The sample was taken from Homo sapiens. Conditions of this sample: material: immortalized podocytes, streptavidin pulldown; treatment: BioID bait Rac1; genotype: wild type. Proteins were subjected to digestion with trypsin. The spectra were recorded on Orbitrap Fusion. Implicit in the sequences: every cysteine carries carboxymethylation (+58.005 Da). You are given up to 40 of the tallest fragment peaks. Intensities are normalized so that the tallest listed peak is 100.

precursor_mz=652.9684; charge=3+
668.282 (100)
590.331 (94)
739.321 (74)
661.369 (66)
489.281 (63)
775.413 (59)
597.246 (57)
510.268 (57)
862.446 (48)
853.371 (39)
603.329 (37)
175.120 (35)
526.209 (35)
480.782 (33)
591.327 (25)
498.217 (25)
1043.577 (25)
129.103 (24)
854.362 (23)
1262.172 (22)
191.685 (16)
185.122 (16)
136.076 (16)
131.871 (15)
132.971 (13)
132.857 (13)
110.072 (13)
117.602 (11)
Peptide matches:
#1 (-17.03)-QYNHAAANQNSNATSNIR: very high, 99%
Chemical formula: C79H121N29O30 | Mass error: -0.0 ppm | Bond coverage: 11 of 17 | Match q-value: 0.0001 | Taxon: Homo sapiens | Neutral mass: 1955.883 Da | Residues whose order the peaks leave open: Q1-H4, Q9-N10, S15-I17
Peak labels: 175.12 -> y1, 489.28 -> y4, 590.33 -> y5, 661.37 -> y6, 775.41 -> y7, 862.45 -> y8, 526.21 -> b4, 597.25 -> b5, 668.28 -> b6, 739.32 -> b7, 853.37 -> b8, 498.22 -> a4, 110.07 -> imm(H), 136.08 -> imm(Y)